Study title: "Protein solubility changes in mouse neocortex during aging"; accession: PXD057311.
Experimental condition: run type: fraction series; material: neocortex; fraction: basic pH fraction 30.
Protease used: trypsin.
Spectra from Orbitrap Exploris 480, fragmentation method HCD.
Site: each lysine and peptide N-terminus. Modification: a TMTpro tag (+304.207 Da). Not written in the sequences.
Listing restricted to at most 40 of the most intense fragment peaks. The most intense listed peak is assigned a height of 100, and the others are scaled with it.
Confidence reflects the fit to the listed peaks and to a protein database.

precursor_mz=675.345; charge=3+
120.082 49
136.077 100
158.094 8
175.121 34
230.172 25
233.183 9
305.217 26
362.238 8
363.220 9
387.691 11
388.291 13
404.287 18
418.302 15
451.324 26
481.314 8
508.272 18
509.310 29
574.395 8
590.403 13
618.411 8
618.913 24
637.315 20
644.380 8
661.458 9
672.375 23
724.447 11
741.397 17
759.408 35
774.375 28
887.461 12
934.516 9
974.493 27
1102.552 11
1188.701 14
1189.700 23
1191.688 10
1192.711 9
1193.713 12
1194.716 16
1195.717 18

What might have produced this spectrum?
GFYSYQSLHEWFR (99%)

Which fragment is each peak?
136.08 is Imm-Y; 120.08 is Imm-F; 759.41 is b(4); 175.12 is y(1); 509.31 is b(2); 774.38 is y(5); 974.49 is y(7); 305.22 is tag ion; 672.38 is b(3); 637.32 is y(4); 508.27 is y(3); 741.40 is b(4)-H2O; 887.46 is y(6); 387.69 is y(5)++; 1102.55 is y(8); 481.31 is a(2); 362.24 is b(1); 158.09 is y(1)-NH3; 644.38 is a(3)

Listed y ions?
y1, y3, y4, y5, y6, y7 and y8.

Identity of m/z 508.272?
It is y(3) at m/z 508.272: the last 3 residues (WFR), charge 1+.

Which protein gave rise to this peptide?
Leucine-rich repeat LGI family member 2 (Lgi2, Q8K4Z0), residues 365 to 377.

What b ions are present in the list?
b1, b2, b3 and b4.